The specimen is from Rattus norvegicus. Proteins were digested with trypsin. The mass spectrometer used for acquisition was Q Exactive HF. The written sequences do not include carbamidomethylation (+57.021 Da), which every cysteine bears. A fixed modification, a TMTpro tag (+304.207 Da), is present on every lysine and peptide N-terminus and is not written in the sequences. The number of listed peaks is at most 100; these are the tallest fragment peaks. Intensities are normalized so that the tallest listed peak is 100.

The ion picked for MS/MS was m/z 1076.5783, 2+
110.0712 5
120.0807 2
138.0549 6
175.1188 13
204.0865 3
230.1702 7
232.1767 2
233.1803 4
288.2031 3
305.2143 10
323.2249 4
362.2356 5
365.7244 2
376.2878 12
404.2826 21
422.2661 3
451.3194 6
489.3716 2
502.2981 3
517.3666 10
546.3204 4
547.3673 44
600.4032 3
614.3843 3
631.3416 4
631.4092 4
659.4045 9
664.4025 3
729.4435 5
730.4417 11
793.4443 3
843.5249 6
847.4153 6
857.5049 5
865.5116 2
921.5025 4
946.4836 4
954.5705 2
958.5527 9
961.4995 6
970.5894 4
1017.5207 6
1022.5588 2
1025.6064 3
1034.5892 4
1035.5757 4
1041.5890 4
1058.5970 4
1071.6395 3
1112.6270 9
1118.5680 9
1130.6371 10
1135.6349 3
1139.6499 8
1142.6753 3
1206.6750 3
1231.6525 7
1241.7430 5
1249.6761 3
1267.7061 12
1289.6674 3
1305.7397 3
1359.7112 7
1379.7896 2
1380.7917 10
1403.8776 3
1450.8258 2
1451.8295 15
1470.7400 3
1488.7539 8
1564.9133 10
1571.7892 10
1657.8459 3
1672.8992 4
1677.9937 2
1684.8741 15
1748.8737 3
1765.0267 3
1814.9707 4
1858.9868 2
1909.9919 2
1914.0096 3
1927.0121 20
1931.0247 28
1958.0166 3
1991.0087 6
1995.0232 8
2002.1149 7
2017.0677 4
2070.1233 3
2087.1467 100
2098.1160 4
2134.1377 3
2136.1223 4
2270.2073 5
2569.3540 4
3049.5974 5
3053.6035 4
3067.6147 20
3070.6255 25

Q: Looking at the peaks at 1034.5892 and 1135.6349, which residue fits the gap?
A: The spacing of 101.0457 matches threonine (T), whose residue mass is 101.0477.

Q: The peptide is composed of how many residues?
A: It contains 16 residues.

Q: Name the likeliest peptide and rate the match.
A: {"VLM[Oxidation]EQLTAVSEELDVR": "99%"}

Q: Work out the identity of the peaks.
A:
y1	175.1188
intact tag	305.2143
a1	376.2878
b1	404.2826
a2	489.3716
y4	502.2981
b2	517.3666
b3-CH4SO	600.4032
y5	631.3416
b3	664.4025
b4-CH4SO	729.4435
b4	793.4443
y7	847.4153
b5-CH4SO	857.5049
b5	921.5025
y8	946.4836
b6-CH4SO	970.5894
y9	1017.5207
b6	1034.5892
b7-CH4SO	1071.6395
y10	1118.5680
b7	1135.6349
b8-CH4SO	1142.6753
b8	1206.6750
y11	1231.6525
b9-CH4SO	1241.7430
b9	1305.7397
y12	1359.7112
y13-H2O	1470.7400
y13	1488.7539
y14-CH4SO	1571.7892
y15-CH4SO	1684.8741
y15	1748.8737
b14-CH4SO	1814.9707

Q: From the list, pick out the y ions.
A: y1, y4, y5, y7, y8, y9, y10, y11, y12, y13 and y15.

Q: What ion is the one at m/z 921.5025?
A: That peak, m/z 921.5025, is b5: the first 5 residues (VLMEQ), charge 1+.